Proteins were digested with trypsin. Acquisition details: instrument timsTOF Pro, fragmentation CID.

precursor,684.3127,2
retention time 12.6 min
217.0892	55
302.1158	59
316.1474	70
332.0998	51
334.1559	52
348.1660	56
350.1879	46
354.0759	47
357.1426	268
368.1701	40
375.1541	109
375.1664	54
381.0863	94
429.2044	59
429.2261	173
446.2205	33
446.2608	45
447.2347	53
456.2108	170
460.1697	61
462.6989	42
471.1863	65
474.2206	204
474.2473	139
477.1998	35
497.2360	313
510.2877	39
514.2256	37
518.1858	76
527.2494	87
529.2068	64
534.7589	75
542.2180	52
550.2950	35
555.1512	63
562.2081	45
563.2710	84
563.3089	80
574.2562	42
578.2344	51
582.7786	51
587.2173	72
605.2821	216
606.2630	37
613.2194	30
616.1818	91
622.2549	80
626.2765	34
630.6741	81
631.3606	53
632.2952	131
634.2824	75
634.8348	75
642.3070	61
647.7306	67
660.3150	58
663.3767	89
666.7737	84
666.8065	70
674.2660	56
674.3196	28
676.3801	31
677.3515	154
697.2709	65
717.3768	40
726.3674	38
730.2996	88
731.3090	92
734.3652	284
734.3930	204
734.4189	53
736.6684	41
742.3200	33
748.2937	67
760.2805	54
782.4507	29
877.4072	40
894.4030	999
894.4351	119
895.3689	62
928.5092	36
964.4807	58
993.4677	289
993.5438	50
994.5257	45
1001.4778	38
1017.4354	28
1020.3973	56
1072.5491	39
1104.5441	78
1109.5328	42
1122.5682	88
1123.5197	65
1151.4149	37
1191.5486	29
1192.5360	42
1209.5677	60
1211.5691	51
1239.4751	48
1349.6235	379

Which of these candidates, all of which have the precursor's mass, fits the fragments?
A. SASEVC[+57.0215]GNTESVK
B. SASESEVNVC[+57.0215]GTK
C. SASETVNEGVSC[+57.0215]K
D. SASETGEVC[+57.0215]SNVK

The peptide is SASEVC[+57.0215]GNTESVK (A). In terms of matched b and y ions, the counts are 9 for A, 4 for B, 4 for C and 4 for D.

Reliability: confident, 99%
Interpreted peaks: y(5) = 563.31 | y(6) = 677.35 | y(7) = 734.37 | y(8) = 894.40 | y(9) = 993.47 | y(9)^2 = 497.24 | y(11)^2 = 605.28 | b(4) = 375.15 | b(5) = 474.22 | y(6)-17 = 660.32 | y(11)-18 = 1191.55 | y(11)-17 = 1192.54 | b(4)-18 = 357.14 | b(5)-18 = 456.21